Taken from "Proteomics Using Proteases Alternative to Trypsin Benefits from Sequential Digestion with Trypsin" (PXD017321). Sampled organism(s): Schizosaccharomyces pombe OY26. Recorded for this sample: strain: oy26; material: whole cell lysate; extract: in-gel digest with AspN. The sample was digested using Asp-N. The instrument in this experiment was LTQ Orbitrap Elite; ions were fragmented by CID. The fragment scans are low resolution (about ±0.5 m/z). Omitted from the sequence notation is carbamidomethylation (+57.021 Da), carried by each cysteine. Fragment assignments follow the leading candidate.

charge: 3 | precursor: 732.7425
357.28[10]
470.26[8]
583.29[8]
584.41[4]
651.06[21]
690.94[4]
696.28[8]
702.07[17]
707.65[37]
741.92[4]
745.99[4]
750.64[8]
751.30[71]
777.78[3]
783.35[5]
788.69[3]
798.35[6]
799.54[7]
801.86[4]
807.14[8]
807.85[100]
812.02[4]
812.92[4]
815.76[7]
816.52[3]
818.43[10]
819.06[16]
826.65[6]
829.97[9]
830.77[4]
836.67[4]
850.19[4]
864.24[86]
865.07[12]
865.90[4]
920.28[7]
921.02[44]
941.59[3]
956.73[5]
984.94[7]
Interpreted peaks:
y13 2+	707.65
y14 2+	751.30
y15 2+	807.85
y16 2+	864.24
y17 2+	921.02
b3	357.28
b4	470.26
b5	583.29
b6	696.28
b7	783.35
b5 isotope	584.41
Best hit: DLQILISPAGAPDFKRRAEV
Estimated probability: 90%
Modifications: none
Formula: C98H162N28O29
Calculated monoisotopic mass: 2195.2063 Da
Error: -0.3 ppm
Explained intensity: 65%
Cleavages seen: 5 of 19
Taxon: Schizosaccharomyces pombe
Neutral mass: 2195.206 Da